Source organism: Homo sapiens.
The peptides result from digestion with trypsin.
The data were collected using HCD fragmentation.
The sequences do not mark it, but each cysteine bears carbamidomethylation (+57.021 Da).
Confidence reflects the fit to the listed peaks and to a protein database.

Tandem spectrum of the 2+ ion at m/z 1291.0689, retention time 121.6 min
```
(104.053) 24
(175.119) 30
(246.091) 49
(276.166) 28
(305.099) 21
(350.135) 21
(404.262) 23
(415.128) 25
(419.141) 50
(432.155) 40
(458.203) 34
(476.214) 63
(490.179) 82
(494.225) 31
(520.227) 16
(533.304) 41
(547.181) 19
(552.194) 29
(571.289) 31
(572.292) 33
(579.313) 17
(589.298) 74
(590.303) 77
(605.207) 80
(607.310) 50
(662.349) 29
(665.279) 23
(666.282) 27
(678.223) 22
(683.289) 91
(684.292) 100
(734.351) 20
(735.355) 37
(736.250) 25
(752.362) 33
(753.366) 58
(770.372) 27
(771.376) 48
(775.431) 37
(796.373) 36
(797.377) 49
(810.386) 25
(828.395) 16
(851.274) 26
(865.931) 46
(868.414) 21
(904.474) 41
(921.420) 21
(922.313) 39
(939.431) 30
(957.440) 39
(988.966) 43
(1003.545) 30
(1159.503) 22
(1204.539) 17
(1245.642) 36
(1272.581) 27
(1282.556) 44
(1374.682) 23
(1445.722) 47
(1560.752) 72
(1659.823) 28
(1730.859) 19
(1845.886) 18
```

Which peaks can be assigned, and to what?
490.18: b_4, 605.21: b_5, 1560.75: y_13, 419.14: b_3, 246.09: internal MN, 1445.72: y_12, 865.93: y_15(2+), 1282.56: parent-NH3(2+), 988.97: y_17(2+), 904.47: y_7, 533.30: y_4, 432.16: internal MNAD, 922.31: b_8, 775.43: y_6, 1245.64: y_10, 1003.55: y_8, 175.12: y_1, 662.35: y_5, 276.17: y_2, 1659.82: y_14, 851.27: b_7, 736.25: b_6, 104.05: M immonium, 404.26: y_3, 1374.68: y_11, 305.10: b_2, 1730.86: y_15, 1845.89: y_16, 1204.54: y_21(2+)

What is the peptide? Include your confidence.
#1 [+42.0106]-MMNADMDAVDAENQVELEEKTR - firm

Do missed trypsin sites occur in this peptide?
Cleavage did not occur after K20; the total is 1.

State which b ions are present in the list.
b2, b3, b4, b5, b6, b7 and b8.